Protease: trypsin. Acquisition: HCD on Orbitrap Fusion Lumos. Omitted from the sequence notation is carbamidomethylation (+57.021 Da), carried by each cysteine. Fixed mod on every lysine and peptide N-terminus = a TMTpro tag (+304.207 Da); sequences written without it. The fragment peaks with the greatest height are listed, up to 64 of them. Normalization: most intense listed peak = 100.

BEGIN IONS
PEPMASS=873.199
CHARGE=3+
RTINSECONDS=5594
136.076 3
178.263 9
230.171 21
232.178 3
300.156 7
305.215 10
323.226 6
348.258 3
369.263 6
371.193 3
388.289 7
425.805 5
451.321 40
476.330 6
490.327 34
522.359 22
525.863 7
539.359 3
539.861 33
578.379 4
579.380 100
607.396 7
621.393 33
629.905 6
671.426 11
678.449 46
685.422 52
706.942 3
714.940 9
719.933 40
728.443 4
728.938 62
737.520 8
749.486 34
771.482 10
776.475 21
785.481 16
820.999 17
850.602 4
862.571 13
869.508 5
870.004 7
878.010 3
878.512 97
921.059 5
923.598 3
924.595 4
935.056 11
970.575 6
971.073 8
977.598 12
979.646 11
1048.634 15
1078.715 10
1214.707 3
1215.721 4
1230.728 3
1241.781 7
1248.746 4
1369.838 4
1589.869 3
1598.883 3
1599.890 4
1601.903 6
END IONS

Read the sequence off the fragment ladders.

Neutral mass 2616.575 Da (precursor m/z 873.199, 3+).

The y series is read from the C-terminus and starts from water plus a proton (19.018):
y1 451.321: +432.303 = K(+304.21)
y2 522.359: +71.038 = A
y3 579.380: +57.021 = G
y4 678.449: +99.069 = V
y5 749.486: +71.037 = A
y6 862.571: +113.085 = L/I
y7 977.598: +115.027 = D
y8 1048.634: +71.036 = A
y10 1248.746: +200.112 = tentatively L/I + S, or T + V, order unknown
What remains between the final y ion and the whole peptide (MH+)? 1368.84 = residues left unassigned

b series read N-terminus first; origin at a proton (1.007):
b1 737.520: +736.513 = K(+304.21) with the terminal +304.21
b2 850.602: +113.082 = L/I
b3 979.646: +129.044 = E
b4 1078.715: +99.069 = V
b5 1241.781: +163.066 = Y
b6 1369.838: +128.057 = Q

Combined: KLEVYQ[200.112 Da]ADLAVGAK. These steps give only the mass of each gap. L = Leu or Ile.

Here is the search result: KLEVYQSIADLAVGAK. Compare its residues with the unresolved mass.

SI accounts for the 200.112 gap (calc. 200.116).
Whole peptide: calculated 2616.567 Da, measured 2616.575.

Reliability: firm
Peak annotations:
y(1) 451.321
y(2) 522.359
y(3) 579.380
y(4) 678.449
y(5) 749.486
y(6) 862.571
y(7) 977.598
y(8) 1048.634
y(10) 1248.746
b(1) 737.520
b(1)²⁺ 369.263
b(2) 850.602
b(2)²⁺ 425.805
b(3) 979.646
b(3)²⁺ 490.327
b(4) 1078.715
b(4)²⁺ 539.861
b(5) 1241.781
b(5)²⁺ 621.393
b(6) 1369.838
b(6)²⁺ 685.422
b(7)²⁺ 728.938
b(8)²⁺ 785.481
b(9)²⁺ 820.999
b(10)²⁺ 878.512
b(11)²⁺ 935.056
b(12)²⁺ 970.575
b(7)-H2O²⁺ 719.933
b(8)-H2O²⁺ 776.475
b(10)-H2O²⁺ 869.508
b(10)-NH3²⁺ 870.004
IAD internal 300.156
ADLA internal 371.193
imm Y 136.076
whole tag 305.215
b(12)²⁺+i 971.073